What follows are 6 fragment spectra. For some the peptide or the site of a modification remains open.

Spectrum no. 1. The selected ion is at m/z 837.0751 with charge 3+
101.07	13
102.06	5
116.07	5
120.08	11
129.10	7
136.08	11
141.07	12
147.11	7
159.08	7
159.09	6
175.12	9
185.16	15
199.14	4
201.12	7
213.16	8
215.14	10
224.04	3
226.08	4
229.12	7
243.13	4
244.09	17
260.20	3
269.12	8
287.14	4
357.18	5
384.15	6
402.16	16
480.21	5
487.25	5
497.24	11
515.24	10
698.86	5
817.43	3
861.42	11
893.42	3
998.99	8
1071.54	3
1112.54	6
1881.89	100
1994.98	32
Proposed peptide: GTQDILPGESDRW[+3.9949]QFVEQIMR (outside chance, 35%)
Precursor neutral mass: 2508.203 Da
Explained peaks:
1881.89  y15
1994.98  y16
244.09  int(QD)
402.16  b4
101.07  Imm-Q
141.07  b2-H2O
120.08  Imm-F
497.24  b5-H2O
515.24  b5
175.12  y1
269.12  b3-H2O
229.12  int(DI)
159.08  b2
201.12  int(DI-CO)
384.15  b4-H2O
159.09  Imm-W
698.86  y10^2+
357.18  int(QDI)
102.06  Imm-E
287.14  b3

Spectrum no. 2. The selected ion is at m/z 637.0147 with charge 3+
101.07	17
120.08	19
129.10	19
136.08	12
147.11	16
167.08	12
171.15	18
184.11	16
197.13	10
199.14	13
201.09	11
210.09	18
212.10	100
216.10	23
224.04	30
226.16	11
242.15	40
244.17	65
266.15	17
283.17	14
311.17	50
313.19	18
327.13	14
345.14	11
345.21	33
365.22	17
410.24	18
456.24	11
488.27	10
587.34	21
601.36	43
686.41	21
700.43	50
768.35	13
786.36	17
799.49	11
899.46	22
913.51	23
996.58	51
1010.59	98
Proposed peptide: AGLAEESQIPNVVLE[+14.0157]TPK (probable, 90%)
Elemental formula: C84H141N21O29; Share of listed intensity explained: 71%; From protein: Arginine--tRNA ligase (argS, P46906); Precursor neutral mass: 1908.022 Da; Stretches of unproven order: A1-L3, E5-Q8, P10-N11
Explained peaks:
212.10  int(PN)
1010.59  y9
244.17  y2
700.43  y6
311.17  int(PNV)
601.36  y5
242.15  b3
345.21  y3
216.10  int(SQ)
129.10  y1-H2O
410.24  int(PNVV)
313.19  b4
171.15  int(VV-CO)
786.36  b8
101.07  a2
147.11  y1
184.11  int(PN-CO)
327.13  int(ESQ-H2O)
199.14  int(VV)
768.35  b8-H2O
799.49  y7
201.09  int(AE)
226.16  y2-H2O
345.14  int(ESQ)
488.27  y4

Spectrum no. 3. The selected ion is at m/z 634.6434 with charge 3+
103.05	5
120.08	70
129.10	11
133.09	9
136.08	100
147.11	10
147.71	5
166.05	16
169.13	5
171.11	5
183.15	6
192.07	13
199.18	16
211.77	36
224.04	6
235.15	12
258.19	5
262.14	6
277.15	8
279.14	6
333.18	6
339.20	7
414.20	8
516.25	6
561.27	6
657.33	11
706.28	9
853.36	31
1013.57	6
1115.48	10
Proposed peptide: no peptide assigned
Precursor neutral mass: 1900.908 Da

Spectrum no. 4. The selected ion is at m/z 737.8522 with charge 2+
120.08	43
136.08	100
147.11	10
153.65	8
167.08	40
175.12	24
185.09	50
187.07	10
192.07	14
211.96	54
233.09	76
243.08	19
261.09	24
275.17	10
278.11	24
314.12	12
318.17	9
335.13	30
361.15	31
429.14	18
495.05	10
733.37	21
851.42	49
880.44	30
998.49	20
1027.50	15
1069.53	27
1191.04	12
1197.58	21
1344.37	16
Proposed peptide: YNGAAFDSAFIE[+14.0157]R (favoured, 80%) / YNGAAFD[+14.0157]SAFIER (outside chance, 10%)
The peaks do not settle the modification site.
From protein: Surfactin synthase subunit 2 (srfAB, Q04747); Precursor neutral mass: 1473.690 Da
Explained peaks for the first candidate:
136.08  Imm-Y
851.42  y7
120.08  Imm-F
335.13  b3
1069.53  y9
278.11  b2
175.12  y1
1197.58  y11
998.49  y8
318.17  y2

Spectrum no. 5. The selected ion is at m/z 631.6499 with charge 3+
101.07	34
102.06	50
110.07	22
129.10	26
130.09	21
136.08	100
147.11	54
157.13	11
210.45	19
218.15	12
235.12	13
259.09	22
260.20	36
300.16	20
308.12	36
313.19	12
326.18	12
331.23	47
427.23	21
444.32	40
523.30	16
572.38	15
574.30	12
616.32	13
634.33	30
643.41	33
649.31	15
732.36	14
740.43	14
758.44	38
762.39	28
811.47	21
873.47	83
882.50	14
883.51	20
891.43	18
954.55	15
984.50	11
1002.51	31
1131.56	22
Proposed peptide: no reliable match
Precursor neutral mass: 1891.928 Da

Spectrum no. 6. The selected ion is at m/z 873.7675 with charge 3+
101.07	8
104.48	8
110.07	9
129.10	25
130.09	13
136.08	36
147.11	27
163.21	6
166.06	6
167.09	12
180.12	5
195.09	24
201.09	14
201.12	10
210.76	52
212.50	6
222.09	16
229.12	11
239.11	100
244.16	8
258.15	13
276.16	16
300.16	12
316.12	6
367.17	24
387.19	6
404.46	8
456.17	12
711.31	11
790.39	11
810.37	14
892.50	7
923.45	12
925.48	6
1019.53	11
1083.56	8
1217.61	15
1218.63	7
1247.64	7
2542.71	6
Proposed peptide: THQSQEVISAYQDLTKE[+14.0157]ELEEK (uncertain, 40%) / THQSQEVISAYQDLTKEE[+14.0157]LEEK (uncertain, 40%) / THQSQEVISAYQDLTKEELE[+14.0157]EK (outside chance, 10%)
The peaks do not settle the modification site.
From protein: Lysine--tRNA ligase (lysS, P37477); Precursor neutral mass: 2618.281 Da
Explained peaks for the first candidate:
239.11  b2
136.08  Imm-Y
147.11  y1
129.10  y1-H2O
367.17  b3
276.16  y2
810.37  b7
130.09  y1-NH3
258.15  y2-H2O
923.45  b8
711.31  b6
1019.53  y8
790.39  y6
229.12  int(EV)
201.12  int(IS)
110.07  Imm-H
1083.56  y18^2+
101.07  Imm-Q
1247.64  y10
387.19  y3-H2O

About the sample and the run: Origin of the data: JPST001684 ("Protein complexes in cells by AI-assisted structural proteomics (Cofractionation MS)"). In terms of species, the sample is from Bacillus subtilis subsp. subtilis str. 168. Protein digestion was performed with trypsin. Acquisition instrument: Q Exactive.